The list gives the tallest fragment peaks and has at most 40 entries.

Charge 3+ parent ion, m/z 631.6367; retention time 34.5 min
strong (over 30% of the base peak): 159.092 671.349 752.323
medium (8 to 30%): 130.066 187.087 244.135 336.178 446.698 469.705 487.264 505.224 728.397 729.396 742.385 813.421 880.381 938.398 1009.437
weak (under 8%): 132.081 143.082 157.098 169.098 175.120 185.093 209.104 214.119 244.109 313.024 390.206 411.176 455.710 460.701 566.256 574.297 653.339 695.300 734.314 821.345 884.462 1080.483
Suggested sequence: HALEDEGWAAAAPSPGSAR
Confidence in the match: 99%
Also possible: none in contention
Formula: C81H121N25O28 | Precursor mass error: +3.7 ppm | Bond coverage: 13 of 18 | Protein: Cdc42 effector protein 4 (CDC42EP4, Q9H3Q1) | Residues: 279-297 | Measured neutral mass: 1891.888 Da | Residues whose order the peaks leave open: H1-A2, L3-D5, G16-A18
Identified fragments:
175.120  y1
390.206  y4
487.264  y5
244.135  y5^2
574.297  y6
671.349  y7
336.178  y7^2
742.385  y8
813.421  y9
884.462  y10
209.104  b2
566.256  b5
695.300  b6
752.323  b7
938.398  b8
469.705  b8^2
1009.437  b9
505.224  b9^2
1080.483  b10
653.339  y7-18
734.314  b7-18
460.701  b8-18^2
143.082  internal AA
157.098  internal PS-28
169.098  internal AP
185.093  internal PS
214.119  internal AAA
244.109  internal GW
159.092  immonium W

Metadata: The sample under study is from Homo sapiens. Fragmentation type: HCD.